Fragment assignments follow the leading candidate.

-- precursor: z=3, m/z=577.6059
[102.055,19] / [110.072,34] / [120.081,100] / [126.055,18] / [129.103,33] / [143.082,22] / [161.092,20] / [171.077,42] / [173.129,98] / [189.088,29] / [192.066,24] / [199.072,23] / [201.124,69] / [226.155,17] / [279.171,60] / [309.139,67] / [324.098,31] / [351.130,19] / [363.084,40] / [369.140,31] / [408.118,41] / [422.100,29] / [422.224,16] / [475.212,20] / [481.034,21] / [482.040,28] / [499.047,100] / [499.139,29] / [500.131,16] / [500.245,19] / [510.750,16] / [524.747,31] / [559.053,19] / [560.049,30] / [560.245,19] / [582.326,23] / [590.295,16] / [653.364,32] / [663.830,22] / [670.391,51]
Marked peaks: y_2+ = 279.171, y_10++ = 590.295, y_11++ = 663.830, b_2-H2O+ = 199.072, a_1+ = 102.055, a_2+ = 189.088, immonium H = 110.072, immonium F = 120.081
Leading candidate: ESSTFDIDHPSHVFL
Reliability: 60%
Alternatives: n/a

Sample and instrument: The sample under study is from Diaphorina citri. Peptides extracted with phenol, chloroform/methanol or TCA/acetone methods, separated by centrifugal ultrafiltration, desalted, and analysed by high-resolution LC-MS/MS on an Orbitrap Fusion Lumos. No protease was added before measurement. Tandem mass spectra were obtained on Orbitrap Fusion Lumos.